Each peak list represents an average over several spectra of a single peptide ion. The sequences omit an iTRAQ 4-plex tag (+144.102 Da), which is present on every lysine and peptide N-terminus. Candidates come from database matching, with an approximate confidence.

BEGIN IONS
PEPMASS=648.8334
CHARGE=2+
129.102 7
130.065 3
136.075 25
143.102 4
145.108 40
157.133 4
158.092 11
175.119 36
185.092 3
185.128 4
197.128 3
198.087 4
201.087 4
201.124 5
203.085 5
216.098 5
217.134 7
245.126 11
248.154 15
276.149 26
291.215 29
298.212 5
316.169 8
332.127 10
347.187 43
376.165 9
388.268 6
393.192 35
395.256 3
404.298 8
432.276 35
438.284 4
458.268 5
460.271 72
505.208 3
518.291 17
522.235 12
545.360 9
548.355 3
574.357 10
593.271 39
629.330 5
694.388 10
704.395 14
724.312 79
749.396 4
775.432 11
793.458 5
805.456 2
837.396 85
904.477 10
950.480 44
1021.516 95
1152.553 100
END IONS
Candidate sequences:
1. MALLMAEMSR	0.99
Modified residues: only the fixed ones; Molecular formula: C51[13C]3H97N14[15N]O15S3; Monoisotopic mass: 1295.6522 Da
Peak labels: intact tag = 145.108; int AL-CO = 157.133; y1-NH3+ = 158.092; y1+ = 175.119; int AL = 185.128; int AE = 201.087; int MA = 203.085; y2-NH3+ = 245.126; a1+ = 248.154; b1+ = 276.149; int ALL = 298.212; int LMA = 316.169; int MAE = 332.127; b2+ = 347.187; y3-NH3+ = 376.165; y3+ = 393.192; a3+ = 432.276; b3+ = 460.271; y4-NH3+ = 505.208; y4+ = 522.235; y5+ = 593.271; b5+ = 704.395; y6+ = 724.312; b6+ = 775.432; y7+ = 837.396; b7+ = 904.477; y8+ = 950.480; y9+ = 1021.516

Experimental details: The biological source of the sample is Plasmodium falciparum. Ions fragmented via HCD.